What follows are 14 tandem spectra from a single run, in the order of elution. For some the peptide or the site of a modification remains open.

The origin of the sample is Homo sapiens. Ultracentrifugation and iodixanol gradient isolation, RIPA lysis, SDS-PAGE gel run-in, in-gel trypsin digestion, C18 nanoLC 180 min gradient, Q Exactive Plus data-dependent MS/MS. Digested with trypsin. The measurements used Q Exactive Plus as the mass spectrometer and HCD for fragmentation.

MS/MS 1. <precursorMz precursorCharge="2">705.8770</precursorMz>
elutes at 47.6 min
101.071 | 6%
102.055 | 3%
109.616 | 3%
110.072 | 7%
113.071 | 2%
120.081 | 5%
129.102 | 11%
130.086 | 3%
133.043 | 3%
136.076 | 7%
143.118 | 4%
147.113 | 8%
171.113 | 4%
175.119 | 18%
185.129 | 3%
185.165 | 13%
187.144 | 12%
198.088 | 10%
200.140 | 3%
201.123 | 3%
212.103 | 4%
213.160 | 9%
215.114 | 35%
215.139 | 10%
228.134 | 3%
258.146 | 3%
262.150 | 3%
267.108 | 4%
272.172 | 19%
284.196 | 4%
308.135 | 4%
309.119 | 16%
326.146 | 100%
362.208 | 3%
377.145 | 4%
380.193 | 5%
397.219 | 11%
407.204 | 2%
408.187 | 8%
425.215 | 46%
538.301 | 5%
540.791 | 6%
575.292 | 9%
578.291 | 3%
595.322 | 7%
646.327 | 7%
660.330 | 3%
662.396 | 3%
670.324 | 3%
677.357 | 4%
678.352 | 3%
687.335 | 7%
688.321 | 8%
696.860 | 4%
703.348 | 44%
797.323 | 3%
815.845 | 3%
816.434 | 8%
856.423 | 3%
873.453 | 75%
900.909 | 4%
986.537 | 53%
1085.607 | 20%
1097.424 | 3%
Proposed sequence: [Delta:H(2)C(2)]-NGQVIGIGAGQQSR
ID confidence: 0.75
Ion assignments: 101.071 (Imm-Q), 113.071 (a1), 143.118 (IG-CO internal), 171.113 (IG internal), 175.119 (y1), 185.165 (VI-CO internal), 198.088 (b2), 200.140 (QV-CO internal), 213.160 (VI internal), 228.134 (QV internal), 262.150 (y2), 284.196 (IGI internal), 308.135 (b3-H2O), 309.119 (b3-NH3), 326.146 (b3), 397.219 (a4), 407.204 (b4-H2O), 408.187 (b4-NH3), 425.215 (b4), 538.301 (b5), 575.292 (y5), 578.291 (b6-NH3), 595.322 (b6), 646.327 (y6), 703.348 (y7), 816.434 (y8), 856.423 (y9-NH3), 873.453 (y9), 986.537 (y10), 1085.607 (y11)

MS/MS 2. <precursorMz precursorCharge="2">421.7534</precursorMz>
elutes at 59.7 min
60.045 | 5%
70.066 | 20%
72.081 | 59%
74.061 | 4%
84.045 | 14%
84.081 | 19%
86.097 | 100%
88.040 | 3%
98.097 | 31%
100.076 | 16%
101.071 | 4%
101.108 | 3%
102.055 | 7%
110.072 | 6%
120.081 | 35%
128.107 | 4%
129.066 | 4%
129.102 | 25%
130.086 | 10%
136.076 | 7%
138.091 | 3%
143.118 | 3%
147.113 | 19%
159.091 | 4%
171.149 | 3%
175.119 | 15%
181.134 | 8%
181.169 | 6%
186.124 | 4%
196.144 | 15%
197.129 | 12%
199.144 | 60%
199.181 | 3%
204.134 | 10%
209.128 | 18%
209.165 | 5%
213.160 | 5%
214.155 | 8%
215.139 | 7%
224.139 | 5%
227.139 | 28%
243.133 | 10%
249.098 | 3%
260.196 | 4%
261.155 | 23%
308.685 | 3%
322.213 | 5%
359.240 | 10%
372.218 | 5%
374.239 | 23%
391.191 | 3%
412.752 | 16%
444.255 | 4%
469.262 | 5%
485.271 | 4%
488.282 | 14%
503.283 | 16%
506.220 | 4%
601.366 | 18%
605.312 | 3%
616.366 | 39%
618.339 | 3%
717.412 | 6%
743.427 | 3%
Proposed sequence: [Delta:H(2)C(2)]-VTLELGGK
ID confidence: 0.80
Ion assignments: 72.081 (Imm-V), 74.061 (Imm-T), 84.045 (Imm-E-H2O), 84.081 (Imm-K-NH3), 86.097 (Imm-L/I), 98.097 (a1), 101.108 (Imm-K), 102.055 (Imm-E), 129.102 (y1-H2O), 130.086 (y1-NH3), 147.113 (y1), 186.124 (y2-H2O), 197.129 (TL-H2O internal), 199.144 (a2), 204.134 (y2), 209.128 (b2-H2O), 215.139 (TL internal), 227.139 (b2), 243.133 (LE internal), 261.155 (y3), 308.685 (y6 2+), 322.213 (b3-H2O), 374.239 (y4), 469.262 (b4), 485.271 (y5-H2O), 503.283 (y5), 616.366 (y6), 717.412 (y7)

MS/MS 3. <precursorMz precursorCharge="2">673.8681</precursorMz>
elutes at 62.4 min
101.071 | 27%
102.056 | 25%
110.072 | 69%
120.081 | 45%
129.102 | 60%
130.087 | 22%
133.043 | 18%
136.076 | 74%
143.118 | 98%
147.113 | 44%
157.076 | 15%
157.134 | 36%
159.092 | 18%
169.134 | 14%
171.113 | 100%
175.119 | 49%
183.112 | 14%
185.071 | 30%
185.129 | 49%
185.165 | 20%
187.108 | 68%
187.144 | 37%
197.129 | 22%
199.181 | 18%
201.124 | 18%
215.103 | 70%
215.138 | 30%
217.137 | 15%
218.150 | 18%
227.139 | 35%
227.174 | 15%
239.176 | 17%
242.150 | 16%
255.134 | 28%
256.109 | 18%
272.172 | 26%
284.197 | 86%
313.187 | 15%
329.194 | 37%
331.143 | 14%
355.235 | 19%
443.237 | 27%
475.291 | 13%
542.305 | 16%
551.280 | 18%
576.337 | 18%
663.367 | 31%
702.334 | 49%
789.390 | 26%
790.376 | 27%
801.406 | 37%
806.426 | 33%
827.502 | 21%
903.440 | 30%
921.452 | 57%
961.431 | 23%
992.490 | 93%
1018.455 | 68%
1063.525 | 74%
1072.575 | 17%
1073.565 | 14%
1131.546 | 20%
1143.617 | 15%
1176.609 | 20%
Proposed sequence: GILAADE[Methyl]STGSIAK
ID confidence: 0.90
Intensity explained: 38% | Backbone bonds with an ion: 10 of 13 | Protein match: Fructose-bisphosphate aldolase A (ALDOA, P04075)
Ion assignments: 129.102 (y1-H2O), 130.087 (y1-NH3), 143.118 (a2), 147.113 (y1), 171.113 (b2), 201.124 (y2-NH3), 218.150 (y2), 284.197 (b3), 355.235 (b4), 475.291 (y5), 576.337 (y6), 663.367 (y7), 806.426 (y8), 903.440 (y9-H2O), 921.452 (y9), 992.490 (y10), 1063.525 (y11), 1176.609 (y12)

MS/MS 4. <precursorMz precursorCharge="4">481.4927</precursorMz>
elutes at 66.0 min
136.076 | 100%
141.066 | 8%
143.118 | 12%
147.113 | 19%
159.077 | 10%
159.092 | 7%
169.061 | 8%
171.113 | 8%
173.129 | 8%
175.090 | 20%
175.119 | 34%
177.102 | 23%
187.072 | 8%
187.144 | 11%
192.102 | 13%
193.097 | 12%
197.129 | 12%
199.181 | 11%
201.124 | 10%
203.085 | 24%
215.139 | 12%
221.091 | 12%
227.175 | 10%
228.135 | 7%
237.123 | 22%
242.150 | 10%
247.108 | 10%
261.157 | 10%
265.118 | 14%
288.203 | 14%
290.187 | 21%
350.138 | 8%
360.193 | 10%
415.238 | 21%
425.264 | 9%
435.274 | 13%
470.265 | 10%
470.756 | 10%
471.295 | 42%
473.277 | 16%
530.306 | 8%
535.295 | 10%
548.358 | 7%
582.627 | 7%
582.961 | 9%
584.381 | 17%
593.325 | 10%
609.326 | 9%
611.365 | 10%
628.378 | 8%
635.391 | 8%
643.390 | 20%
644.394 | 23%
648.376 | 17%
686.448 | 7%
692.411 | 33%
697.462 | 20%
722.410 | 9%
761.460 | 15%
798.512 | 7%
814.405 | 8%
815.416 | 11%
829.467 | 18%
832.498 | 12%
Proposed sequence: LKGEM[Dioxidation]M[Oxidation]DLQHGSLFLR
ID confidence: 0.80
Ion assignments: 175.119 (y1), 288.203 (y2), 415.238 (y7 2+), 435.274 (y3), 470.265 (y8-H2O 2+), 470.756 (y8-NH3 2+), 548.358 (y4), 593.325 (y10 2+), 635.391 (y5), 692.411 (y6), 829.467 (y7)

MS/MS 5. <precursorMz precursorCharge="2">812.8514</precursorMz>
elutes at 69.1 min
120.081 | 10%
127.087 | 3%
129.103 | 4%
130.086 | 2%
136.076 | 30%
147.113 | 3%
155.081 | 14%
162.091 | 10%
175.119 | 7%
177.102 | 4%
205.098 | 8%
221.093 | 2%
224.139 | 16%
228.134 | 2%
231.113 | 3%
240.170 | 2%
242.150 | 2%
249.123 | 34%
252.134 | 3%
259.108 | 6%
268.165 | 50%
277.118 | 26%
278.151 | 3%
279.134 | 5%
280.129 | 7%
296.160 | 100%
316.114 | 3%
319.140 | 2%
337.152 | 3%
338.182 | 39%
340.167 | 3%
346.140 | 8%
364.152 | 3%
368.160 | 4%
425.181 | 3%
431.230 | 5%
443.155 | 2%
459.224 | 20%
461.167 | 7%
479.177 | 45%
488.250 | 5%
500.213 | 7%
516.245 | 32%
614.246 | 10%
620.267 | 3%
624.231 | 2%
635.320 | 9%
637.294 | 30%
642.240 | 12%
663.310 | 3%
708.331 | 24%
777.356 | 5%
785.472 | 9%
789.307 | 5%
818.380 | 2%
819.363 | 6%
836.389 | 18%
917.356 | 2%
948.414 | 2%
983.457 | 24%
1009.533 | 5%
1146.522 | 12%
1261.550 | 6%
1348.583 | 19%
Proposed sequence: [Delta:H(2)C(2)]-YSSDYFQAPSDYR
ID confidence: 0.90
Intensity explained: 53% | Backbone bonds with an ion: 9 of 12 | Protein match: Galectin-3-binding protein (LGALS3BP, Q08380)
Ion assignments: 120.081 (Imm-F), 136.076 (Imm-Y), 162.091 (a1), 175.119 (y1), 249.123 (a2), 259.108 (b2-H2O), 277.118 (b2), 338.182 (y2), 346.140 (b3-H2O), 364.152 (b3), 461.167 (b4-H2O), 479.177 (b4), 614.246 (a5), 620.267 (y5-NH3), 624.231 (b5-H2O), 637.294 (y5), 642.240 (b5), 708.331 (y6), 789.307 (b6), 818.380 (y7-H2O), 819.363 (y7-NH3), 836.389 (y7), 983.457 (y8), 1146.522 (y9), 1261.550 (y10), 1348.583 (y11)

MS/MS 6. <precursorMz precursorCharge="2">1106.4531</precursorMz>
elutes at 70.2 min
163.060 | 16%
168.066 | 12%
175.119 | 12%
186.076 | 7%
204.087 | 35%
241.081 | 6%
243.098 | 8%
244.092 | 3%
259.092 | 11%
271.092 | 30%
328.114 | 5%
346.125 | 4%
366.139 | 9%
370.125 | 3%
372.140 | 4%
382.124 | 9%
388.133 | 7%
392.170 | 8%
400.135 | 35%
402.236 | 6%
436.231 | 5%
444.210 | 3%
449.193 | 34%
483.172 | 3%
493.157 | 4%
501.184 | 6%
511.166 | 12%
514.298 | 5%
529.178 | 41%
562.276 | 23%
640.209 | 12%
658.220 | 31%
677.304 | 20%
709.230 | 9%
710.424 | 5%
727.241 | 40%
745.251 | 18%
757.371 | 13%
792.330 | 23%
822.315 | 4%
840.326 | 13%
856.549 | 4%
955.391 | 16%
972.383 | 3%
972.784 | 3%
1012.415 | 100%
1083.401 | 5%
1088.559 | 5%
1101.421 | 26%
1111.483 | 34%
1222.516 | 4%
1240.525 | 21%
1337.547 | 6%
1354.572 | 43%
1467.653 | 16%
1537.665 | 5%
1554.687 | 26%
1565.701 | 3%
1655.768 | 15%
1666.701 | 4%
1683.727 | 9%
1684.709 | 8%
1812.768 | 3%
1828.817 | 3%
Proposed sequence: [Delta:H(2)C(2)]-EDEEESLNEVGYDDIGGC[Carbamidomethyl]R
ID confidence: 0.90
Intensity explained: 81% | Backbone bonds with an ion: 16 of 18 | Protein match: Transitional endoplasmic reticulum ATPase (VCP, P55072)
Ion assignments: 175.119 (y1), 241.081 (EE-H2O internal), 243.098 (a2), 244.092 (NE internal), 259.092 (EE internal), 271.092 (b2), 328.114 (EES-H2O internal), 346.125 (EES internal), 370.125 (EEE-H2O internal), 372.140 (a3), 382.124 (b3-H2O), 388.133 (EEE internal), 392.170 (y3), 400.135 (b3), 444.210 (ESLN internal), 449.193 (y4), 501.184 (a4), 511.166 (b4-H2O), 529.178 (b4), 562.276 (y5), 640.209 (b5-H2O), 658.220 (b5), 677.304 (y6), 727.241 (b6-H2O), 745.251 (b6), 792.330 (y7), 840.326 (b7-H2O), 955.391 (y8), 972.383 (b8), 1012.415 (y9), 1083.401 (b9-H2O), 1101.421 (b9), 1111.483 (y10), 1222.516 (y11-H2O), 1240.525 (y11), 1337.547 (y12-NH3), 1354.572 (y12), 1467.653 (y13), 1537.665 (y14-NH3), 1554.687 (y14), 1666.701 (y15-NH3), 1683.727 (y15), 1812.768 (y16)

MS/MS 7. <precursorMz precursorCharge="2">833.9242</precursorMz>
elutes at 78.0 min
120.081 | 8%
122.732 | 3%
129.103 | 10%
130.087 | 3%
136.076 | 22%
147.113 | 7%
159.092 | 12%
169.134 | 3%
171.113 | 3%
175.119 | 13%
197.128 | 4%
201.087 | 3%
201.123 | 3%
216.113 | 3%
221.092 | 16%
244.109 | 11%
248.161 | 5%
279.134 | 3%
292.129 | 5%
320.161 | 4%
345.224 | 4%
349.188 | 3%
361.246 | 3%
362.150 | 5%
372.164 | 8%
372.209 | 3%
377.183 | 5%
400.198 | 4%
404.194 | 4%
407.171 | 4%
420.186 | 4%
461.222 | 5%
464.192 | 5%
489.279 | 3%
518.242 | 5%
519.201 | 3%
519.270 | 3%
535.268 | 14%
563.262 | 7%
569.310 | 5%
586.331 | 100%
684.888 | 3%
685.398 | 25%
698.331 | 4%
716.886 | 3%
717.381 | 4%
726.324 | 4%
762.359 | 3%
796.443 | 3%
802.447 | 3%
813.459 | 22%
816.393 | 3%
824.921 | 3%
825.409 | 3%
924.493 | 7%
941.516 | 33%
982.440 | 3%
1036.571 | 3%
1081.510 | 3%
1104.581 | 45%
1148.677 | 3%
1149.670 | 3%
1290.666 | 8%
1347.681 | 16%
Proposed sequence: no confident match

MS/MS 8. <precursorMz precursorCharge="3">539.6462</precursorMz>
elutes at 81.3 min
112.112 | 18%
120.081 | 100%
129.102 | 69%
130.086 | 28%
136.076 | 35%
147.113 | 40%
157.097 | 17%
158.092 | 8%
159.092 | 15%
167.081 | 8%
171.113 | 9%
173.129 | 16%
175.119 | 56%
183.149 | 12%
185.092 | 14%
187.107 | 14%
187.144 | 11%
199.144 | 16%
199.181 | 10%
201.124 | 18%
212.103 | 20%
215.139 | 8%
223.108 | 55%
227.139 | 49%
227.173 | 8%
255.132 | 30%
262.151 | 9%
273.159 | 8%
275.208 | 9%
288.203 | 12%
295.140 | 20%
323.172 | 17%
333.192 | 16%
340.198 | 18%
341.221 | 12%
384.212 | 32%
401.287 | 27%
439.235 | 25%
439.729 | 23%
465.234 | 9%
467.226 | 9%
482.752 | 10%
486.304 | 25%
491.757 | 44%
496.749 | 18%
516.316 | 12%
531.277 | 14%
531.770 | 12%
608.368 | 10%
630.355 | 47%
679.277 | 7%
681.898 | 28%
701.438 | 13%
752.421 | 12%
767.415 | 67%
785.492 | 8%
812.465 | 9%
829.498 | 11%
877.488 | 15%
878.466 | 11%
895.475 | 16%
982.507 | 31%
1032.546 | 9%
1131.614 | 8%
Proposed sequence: [Delta:H(2)C(2)]-LDFLRPYTVPNKK
ID confidence: 0.40
Ion assignments: 112.112 (a1), 120.081 (Imm-F), 129.102 (y1-H2O), 130.086 (y1-NH3), 136.076 (Imm-Y), 147.113 (y1), 227.139 (a2), 255.132 (b2), 275.208 (y2), 340.198 (PNK internal), 486.304 (y4), 608.368 (y10 2+), 681.898 (y11 2+), 1032.546 (b8), 1131.614 (b9)

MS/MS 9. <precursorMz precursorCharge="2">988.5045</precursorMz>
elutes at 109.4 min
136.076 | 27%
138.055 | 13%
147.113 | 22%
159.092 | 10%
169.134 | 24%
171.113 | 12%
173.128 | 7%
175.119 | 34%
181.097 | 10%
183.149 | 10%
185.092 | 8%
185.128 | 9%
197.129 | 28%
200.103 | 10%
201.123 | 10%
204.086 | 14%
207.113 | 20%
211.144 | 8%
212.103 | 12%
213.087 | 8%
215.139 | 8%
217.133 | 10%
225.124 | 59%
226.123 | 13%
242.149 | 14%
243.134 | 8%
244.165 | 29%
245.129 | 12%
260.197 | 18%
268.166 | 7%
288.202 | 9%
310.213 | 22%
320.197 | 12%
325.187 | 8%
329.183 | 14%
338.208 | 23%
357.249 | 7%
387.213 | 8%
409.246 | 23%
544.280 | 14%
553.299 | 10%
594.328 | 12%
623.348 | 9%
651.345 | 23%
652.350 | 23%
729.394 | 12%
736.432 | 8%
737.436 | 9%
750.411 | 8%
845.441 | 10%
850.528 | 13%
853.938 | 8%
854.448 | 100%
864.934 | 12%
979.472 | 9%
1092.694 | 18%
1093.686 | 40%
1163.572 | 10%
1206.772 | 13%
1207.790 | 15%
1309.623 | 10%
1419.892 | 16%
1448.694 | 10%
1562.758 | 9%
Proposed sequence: [Delta:H(2)C(2)]-EGINIFLDGYVPTENLR
ID confidence: 0.40
Ion assignments: 136.076 (Imm-Y), 175.119 (y1), 185.092 (a2), 213.087 (b2), 288.202 (y2), 553.299 (b5), 729.394 (y6), 1163.572 (y10)

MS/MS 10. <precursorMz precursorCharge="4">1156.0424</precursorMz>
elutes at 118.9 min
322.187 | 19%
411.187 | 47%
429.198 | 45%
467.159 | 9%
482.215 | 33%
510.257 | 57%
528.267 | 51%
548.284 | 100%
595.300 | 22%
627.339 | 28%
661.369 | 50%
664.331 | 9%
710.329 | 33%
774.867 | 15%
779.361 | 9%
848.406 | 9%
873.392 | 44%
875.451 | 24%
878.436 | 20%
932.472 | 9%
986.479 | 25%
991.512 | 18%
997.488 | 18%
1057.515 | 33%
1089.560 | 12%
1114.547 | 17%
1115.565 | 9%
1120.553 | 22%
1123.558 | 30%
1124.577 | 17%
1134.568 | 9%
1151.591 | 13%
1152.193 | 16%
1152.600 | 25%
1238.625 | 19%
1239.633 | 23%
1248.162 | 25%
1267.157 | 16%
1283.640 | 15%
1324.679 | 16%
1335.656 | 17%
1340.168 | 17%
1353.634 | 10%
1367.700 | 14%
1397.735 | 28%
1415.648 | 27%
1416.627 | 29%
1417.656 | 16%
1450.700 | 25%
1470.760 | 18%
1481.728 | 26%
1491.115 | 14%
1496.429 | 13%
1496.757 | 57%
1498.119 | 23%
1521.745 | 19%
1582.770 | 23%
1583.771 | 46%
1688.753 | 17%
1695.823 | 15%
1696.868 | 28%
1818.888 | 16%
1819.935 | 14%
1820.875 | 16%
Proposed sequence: not identified

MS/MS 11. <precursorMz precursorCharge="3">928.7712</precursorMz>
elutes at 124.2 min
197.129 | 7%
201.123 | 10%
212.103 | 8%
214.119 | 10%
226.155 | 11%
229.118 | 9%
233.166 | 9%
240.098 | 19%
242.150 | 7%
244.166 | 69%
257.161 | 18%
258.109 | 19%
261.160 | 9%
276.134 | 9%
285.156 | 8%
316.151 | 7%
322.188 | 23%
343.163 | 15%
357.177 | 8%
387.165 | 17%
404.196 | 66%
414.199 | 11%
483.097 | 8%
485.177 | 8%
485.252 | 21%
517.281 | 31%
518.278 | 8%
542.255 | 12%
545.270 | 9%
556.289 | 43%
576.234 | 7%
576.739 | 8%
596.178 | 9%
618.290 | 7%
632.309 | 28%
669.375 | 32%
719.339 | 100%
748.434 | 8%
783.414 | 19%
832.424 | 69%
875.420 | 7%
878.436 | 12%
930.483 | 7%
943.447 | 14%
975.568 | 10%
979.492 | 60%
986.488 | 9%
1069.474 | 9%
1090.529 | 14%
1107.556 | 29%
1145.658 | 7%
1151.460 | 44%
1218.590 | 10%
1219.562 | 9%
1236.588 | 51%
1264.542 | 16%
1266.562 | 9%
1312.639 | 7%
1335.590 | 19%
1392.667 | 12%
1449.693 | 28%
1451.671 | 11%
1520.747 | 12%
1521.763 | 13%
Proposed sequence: AIHYALNC[Carbamidomethyl]C[Trioxidation]GLAGGVEQFISDIC[Carbamidomethyl]PK
ID confidence: 0.90
Intensity explained: 85% | Backbone bonds with an ion: 18 of 24 | Protein match: CD9 antigen (CD9, P21926)
Ion assignments: 201.123 (IS internal), 214.119 (GGV internal), 226.155 (y2-H2O), 229.118 (VE internal), 233.166 (FI-CO internal), 240.098 (EQ-H2O internal), 242.150 (GLA internal), 244.166 (y2), 258.109 (EQ internal), 261.160 (FI internal), 276.134 (QF internal), 285.156 (AGGV internal), 316.151 (ISD internal), 322.188 (b3), 343.163 (GGVE internal), 357.177 (VEQ internal), 387.165 (y3-NH3), 404.196 (y3), 414.199 (GVEQ internal), 483.097 (NC[Carbamidomethyl]C[Trioxidation]G internal), 485.252 (b4), 517.281 (y4), 545.270 (y9-H2O 2+), 556.289 (b5), 576.234 (b10 2+), 576.739 (b10 2+ iso1), 632.309 (y5), 669.375 (b6), 719.339 (y6), 783.414 (b7), 832.424 (y7), 943.447 (b8), 979.492 (y8), 1090.529 (y9-NH3), 1107.556 (y9), 1151.460 (b10), 1218.590 (y10-H2O), 1219.562 (y10-NH3), 1236.588 (y10), 1264.542 (b11), 1335.590 (b12), 1449.693 (y13), 1520.747 (y14), 1521.763 (y14 iso1)

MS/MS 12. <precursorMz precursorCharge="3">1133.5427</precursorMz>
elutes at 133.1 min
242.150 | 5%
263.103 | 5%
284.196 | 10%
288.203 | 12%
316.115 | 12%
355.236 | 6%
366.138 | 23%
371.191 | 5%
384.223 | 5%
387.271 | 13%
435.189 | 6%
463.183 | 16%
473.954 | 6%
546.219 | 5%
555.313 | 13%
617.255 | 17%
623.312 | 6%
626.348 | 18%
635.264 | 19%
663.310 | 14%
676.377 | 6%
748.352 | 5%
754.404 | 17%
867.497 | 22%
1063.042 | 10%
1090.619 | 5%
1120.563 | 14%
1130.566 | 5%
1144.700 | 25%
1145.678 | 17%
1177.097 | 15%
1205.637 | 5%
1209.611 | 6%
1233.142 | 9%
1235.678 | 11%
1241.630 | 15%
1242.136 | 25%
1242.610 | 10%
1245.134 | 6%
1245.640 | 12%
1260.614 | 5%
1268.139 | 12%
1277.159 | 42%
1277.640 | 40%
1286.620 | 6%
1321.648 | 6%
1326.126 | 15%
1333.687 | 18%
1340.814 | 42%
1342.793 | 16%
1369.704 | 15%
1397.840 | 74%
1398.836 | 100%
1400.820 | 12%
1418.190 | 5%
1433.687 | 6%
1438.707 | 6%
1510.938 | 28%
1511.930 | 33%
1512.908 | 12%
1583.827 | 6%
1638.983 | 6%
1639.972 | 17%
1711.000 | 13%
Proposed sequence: TAFDEAIAELDTLS[Phospho]EESYKDSTLIM[Oxidation]QLLR
ID confidence: 0.55
Other possibilities: TAFDEAIAELDTLSEES[Phospho]YKDSTLIM[Oxidation]QLLR (prob. 0.15); TAFDEAIAELDT[Phospho]LSEESYKDSTLIM[Oxidation]QLLR (prob. 0.15)
These differ only in where the modification sits.
Protein match: 14-3-3 protein zeta/delta (YWHAZ, P63104)
Ion assignments under the best match: 288.203 (y2), 316.115 (DEA internal), 435.189 (b4), 463.183 (AFDE internal), 546.219 (b5-H2O), 617.255 (b6-H2O), 635.264 (b6), 676.377 (y5), 748.352 (b7), 1063.042 (y18-H3PO4 2+), 1090.619 (y9), 1120.563 (y19-H3PO4 2+), 1177.097 (y20-H3PO4 2+), 1205.637 (y10), 1241.630 (y21-H3PO4 2+), 1242.136 (y21-H3PO4 2+ iso1), 1277.159 (y22-H3PO4 2+), 1326.126 (y22 2+), 1333.687 (y23-H3PO4 2+), 1418.190 (y24 2+), 1583.827 (y13)

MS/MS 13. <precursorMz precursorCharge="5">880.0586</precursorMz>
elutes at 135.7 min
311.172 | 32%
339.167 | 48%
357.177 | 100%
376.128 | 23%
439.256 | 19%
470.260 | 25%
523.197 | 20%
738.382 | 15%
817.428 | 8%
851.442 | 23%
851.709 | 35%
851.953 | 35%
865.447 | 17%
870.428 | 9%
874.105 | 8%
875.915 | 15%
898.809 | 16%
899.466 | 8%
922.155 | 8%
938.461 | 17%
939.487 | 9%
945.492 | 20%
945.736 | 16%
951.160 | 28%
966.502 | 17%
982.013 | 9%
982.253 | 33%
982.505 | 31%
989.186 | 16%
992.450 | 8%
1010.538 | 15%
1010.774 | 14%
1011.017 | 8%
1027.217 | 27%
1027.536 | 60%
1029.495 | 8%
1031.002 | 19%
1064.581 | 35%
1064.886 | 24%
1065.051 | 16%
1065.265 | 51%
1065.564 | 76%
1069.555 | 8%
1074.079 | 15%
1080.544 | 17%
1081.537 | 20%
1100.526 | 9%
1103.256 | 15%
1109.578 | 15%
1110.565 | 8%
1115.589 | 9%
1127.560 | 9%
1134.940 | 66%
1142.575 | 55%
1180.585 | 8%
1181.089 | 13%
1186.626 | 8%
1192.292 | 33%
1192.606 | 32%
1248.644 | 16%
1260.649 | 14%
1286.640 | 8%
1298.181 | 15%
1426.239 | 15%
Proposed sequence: ENILFGM[Oxidation]GNPLLDISAVVDKDFLDKYSLKPNDQILAEDK with an M+2 precursor
ID confidence: 0.80
Other possibilities: ENILFGM[Oxidation]GNPLLDISAVVDKDFLDKYSLKPNDQ[Deamidated]ILAEDK with an M+1 precursor (prob. 0.05)
A deamidated peptide is hard to tell from a heavier isotope of the unmodified one.
Protein match: Adenosine kinase (ADK, P55263)
Ion assignments under the best match: 339.167 (b3-H2O), 357.177 (b3), 376.128 (GM[Oxidation]GN internal), 439.256 (PLLD internal), 470.260 (b4), 817.428 (y14 2+), 865.447 (y22 3+), 922.155 (y24 3+), 951.160 (y25 3+), 992.450 (b9), 1064.886 (y28 3+), 1134.940 (y30 3+), 1142.575 (y10), 1426.239 (y25 2+)

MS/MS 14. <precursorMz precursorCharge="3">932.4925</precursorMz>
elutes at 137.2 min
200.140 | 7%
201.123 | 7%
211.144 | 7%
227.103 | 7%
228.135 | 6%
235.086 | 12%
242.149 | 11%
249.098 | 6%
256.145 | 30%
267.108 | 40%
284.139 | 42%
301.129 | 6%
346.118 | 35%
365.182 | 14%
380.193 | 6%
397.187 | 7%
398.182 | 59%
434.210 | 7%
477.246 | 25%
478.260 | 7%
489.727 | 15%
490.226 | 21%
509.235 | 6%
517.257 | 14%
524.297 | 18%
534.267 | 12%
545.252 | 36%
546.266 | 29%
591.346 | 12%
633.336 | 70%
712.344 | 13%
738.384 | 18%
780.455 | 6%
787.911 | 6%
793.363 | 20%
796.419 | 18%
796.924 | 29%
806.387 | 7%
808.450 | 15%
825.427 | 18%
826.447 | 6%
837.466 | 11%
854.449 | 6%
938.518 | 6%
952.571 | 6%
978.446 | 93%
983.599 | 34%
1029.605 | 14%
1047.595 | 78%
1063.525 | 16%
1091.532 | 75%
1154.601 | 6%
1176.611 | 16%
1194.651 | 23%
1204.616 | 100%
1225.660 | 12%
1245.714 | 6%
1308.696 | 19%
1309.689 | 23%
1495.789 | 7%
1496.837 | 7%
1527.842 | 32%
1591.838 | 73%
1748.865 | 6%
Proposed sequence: HEPIGVC[Carbamidomethyl]GQIIPWNFPLVM[Oxidation]LIW[Dioxidation]K
ID confidence: 0.90
Intensity explained: 82% | Backbone bonds with an ion: 16 of 22 | Protein match: Aldehyde dehydrogenase 1A1 (ALDH1A1, P00352)
Ion assignments: 211.144 (PI internal), 227.103 (EP internal), 242.149 (QI internal), 249.098 (b2-H2O), 256.145 (PW-CO internal), 267.108 (b2), 284.139 (PW internal), 301.129 (WN internal), 346.118 (C[Carbamidomethyl]GQ internal), 365.182 (y2), 397.187 (b7 2+), 398.182 (PWN internal), 477.246 (b4), 478.260 (y3), 489.727 (b9 2+), 524.297 (y8 2+), 534.267 (b5), 545.252 (PWNF internal), 546.266 (b10 2+), 591.346 (y4), 633.336 (b6), 738.384 (y5), 787.911 (y12-NH3 2+), 793.363 (b7), 796.419 (y12 2+), 796.924 (y12 2+ iso1), 837.466 (y6), 978.446 (b9), 983.599 (y8-CH4SO), 1047.595 (y8), 1091.532 (b10), 1194.651 (y9), 1204.616 (b11), 1308.696 (y10), 1309.689 (y10 iso1), 1527.842 (y12-CH4SO), 1591.838 (y12), 1748.865 (b15)